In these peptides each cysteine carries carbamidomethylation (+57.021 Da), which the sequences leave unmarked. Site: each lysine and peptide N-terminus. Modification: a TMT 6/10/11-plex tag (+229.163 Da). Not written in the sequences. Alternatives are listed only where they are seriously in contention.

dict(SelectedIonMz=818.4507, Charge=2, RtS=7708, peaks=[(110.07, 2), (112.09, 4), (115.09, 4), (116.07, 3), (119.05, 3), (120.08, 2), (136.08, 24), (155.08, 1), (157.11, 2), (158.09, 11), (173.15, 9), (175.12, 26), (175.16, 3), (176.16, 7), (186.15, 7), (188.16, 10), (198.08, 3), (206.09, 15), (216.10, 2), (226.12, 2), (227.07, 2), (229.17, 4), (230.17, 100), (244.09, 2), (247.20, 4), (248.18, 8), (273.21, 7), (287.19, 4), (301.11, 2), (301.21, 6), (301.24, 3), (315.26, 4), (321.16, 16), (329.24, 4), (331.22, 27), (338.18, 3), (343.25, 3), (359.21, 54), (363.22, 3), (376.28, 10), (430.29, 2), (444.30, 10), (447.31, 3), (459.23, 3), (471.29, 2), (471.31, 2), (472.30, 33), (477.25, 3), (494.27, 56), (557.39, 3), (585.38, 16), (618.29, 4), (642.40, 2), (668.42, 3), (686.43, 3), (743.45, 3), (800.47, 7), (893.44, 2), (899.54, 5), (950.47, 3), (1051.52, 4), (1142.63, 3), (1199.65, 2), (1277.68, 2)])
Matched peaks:
112.09: imm R-NH3
136.08: imm Y
157.11: y1-H2O
158.09: y1-NH3
175.12: y1
216.10: int TGG
230.17: cleaved tag
244.09: int QD
301.11: int QDG
321.16: y2-NH3
331.22: a1
338.18: y2
359.21: b1
444.30: a2
472.30: b2
477.25: y4-NH3
494.27: y4
557.39: a3
585.38: b3
668.42: b4-H2O
686.43: b4
743.45: b5
800.47: b6
893.44: y8
899.54: b7
950.47: y9
1051.52: y10
1142.63: b9
1199.65: b10
1277.68: y12
Best candidate: ELLTGGVQDGVYR
Match probability: 99%
Elemental formula: C69[13C]4H119N18[15N]O23
Cleavages seen: 11 of 12
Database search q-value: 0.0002
Measured neutral mass: 1634.887 Da

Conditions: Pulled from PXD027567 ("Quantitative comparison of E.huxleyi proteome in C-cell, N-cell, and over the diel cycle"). The biological source of the sample is Emiliania huxleyi. For digestion, trypsin was used. Instrument: Q Exactive HF (fragmentation by HCD).